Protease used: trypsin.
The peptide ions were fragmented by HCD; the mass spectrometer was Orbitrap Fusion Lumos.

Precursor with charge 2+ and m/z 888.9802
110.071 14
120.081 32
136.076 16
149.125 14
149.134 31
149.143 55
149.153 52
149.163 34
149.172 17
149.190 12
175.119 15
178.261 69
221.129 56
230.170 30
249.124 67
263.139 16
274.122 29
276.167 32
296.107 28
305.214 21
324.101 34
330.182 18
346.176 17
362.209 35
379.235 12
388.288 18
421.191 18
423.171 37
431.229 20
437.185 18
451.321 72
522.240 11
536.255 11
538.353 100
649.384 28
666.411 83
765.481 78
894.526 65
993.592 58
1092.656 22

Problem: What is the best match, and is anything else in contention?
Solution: TFLC(+57.02)YVVEVQSK(+304.21), 0.99

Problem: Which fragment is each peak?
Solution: y_1 451.321, y_2 538.353, y_3 666.411, y_4 765.481, y_5 894.526, y_6 993.592, y_7 1092.656, b_2 249.124, b_3 362.209, b_4 522.240, y_3-NH3 649.384, a_2 221.129, YV internal 263.139, LC(+57.02) internal 274.122, C(+57.02)Y-CO internal 296.107, C(+57.02)Y internal 324.101, FLC(+57.02) internal 421.191, C(+57.02)YV internal 423.171, LC(+57.02)Y internal 437.185, LC(+57.02)YV internal 536.255, immonium F 120.081, immonium Y 136.076, cleaved tag 305.214

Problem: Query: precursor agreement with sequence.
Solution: m/z calculated: 888.9799. Resulting error: +0.3 ppm.

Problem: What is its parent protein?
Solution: C->U-editing enzyme APOBEC-2 (Apobec2, Q9WV35), residues 68 to 79.